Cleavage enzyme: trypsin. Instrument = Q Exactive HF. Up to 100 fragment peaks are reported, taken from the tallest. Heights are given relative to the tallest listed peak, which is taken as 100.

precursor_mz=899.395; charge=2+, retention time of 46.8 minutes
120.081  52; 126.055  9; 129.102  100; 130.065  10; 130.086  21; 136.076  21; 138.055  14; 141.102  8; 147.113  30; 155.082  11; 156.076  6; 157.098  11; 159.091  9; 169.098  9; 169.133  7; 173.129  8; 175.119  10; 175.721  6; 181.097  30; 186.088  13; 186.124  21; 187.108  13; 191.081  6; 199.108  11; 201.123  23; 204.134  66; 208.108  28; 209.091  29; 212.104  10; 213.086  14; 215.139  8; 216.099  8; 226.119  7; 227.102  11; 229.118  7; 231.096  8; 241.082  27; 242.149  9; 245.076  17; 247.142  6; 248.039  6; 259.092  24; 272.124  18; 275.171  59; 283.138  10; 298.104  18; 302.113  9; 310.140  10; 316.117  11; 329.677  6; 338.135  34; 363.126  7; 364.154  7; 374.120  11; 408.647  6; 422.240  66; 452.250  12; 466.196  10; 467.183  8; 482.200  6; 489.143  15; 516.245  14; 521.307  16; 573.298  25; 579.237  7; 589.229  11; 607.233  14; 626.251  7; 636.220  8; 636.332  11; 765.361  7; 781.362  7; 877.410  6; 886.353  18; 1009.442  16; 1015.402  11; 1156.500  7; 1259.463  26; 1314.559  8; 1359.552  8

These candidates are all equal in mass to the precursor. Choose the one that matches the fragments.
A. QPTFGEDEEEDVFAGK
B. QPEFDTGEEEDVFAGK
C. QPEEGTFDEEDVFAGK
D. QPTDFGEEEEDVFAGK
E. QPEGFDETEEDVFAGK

Final answer: C, QPEEGTFDEEDVFAGK.

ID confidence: very strong
Marked peaks: F immonium at 120.081; y_1-H2O at 129.102; y_1-NH3 at 130.086; y_1 at 147.113; y_2-H2O at 186.124; y_2-NH3 at 187.108; internal PE-CO at 199.108; y_2 at 204.134; b_2-H2O at 208.108; b_2-NH3 at 209.091; b_2 at 226.119; internal PE at 227.102; internal EE-CO at 231.096; internal EE-H2O at 241.082; internal DE at 245.076; internal VF at 247.142; internal EE at 259.092; y_3 at 275.171; b_3-NH3 at 338.135; internal DEE at 374.120; y_4 at 422.240; b_4-H2O at 466.196; b_4-NH3 at 467.183; internal DEED at 489.143; y_5 at 521.307; y_6 at 636.332; y_8-NH3 at 877.410; b_8-H2O at 886.353; y_9 at 1009.442; b_9-H2O at 1015.402; y_10 at 1156.500; b_11-H2O at 1259.463; y_12 at 1314.559